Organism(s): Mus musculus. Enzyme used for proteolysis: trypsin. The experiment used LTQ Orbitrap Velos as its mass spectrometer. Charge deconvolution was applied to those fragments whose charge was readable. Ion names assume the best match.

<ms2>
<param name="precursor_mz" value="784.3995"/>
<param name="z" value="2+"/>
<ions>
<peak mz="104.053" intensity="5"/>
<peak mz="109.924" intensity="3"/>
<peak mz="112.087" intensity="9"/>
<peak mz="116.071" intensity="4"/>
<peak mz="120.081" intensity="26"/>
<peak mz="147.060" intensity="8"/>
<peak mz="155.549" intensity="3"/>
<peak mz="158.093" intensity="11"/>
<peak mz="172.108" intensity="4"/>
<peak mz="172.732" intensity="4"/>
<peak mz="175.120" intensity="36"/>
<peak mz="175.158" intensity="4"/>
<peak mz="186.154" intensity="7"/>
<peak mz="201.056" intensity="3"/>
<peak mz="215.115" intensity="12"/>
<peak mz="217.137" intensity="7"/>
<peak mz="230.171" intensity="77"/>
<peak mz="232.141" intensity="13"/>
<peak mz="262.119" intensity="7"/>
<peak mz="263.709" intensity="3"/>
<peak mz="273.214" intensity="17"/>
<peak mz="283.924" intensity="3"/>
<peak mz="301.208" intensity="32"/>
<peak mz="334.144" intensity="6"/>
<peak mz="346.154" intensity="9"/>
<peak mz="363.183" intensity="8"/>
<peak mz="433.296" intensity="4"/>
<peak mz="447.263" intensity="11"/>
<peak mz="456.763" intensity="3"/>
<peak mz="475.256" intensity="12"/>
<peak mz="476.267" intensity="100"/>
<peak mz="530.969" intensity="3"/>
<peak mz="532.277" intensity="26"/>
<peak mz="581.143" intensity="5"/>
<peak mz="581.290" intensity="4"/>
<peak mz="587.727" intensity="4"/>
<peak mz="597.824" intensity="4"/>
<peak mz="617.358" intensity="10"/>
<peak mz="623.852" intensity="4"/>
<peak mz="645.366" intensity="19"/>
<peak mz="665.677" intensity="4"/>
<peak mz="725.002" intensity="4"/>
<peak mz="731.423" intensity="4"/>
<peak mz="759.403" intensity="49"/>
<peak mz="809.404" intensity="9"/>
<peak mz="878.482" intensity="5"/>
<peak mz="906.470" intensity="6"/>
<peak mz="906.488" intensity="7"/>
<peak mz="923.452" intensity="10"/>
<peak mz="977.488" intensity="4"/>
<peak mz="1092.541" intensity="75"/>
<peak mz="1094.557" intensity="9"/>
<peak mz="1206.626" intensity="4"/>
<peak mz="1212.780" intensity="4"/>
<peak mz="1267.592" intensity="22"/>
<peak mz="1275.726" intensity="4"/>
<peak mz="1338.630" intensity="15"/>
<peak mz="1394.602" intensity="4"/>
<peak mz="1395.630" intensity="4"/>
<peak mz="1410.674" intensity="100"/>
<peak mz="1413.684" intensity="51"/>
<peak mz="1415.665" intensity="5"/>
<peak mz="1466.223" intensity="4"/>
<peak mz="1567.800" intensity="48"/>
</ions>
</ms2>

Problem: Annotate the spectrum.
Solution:
175.120	y1 +R
232.141	y2 +G
363.183	y3 +M
476.267	y4 +L
809.404	y7 +FAD
923.452	y8 +N
1267.592	y11 +C[+71.0371]GL
301.208	b1 +[+229.1629]-A
475.256	b2 +C[+71.0371]
532.277	b3 +G
645.366	b4 +L
759.403	b5 +N
906.470	b6 +F
1092.541	b8 +AD
158.093	y1-17
215.115	y2-17
346.154	y3-17
273.214	a1
447.263	a2
878.482	a6
1567.800	prec
262.119	internal-NF
334.144	internal-FAD
104.053	imm M
112.087	imm R-17
120.081	imm F
230.171	tag ion

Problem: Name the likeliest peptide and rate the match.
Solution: {"[+229.1629]-AC[+71.0371]GLNFADLMGR": 0.99}

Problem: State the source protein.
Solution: Synaptic vesicle membrane protein VAT-1 homolog (Vat1, Q62465), residues 98 to 109.

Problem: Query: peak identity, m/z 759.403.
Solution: The peak at m/z 759.403 is b5: the first 5 residues (ACGLN), charge 1+.

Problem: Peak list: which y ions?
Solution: y1, y2, y3, y4, y7, y8 and y11.

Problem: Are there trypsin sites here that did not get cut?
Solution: It has none.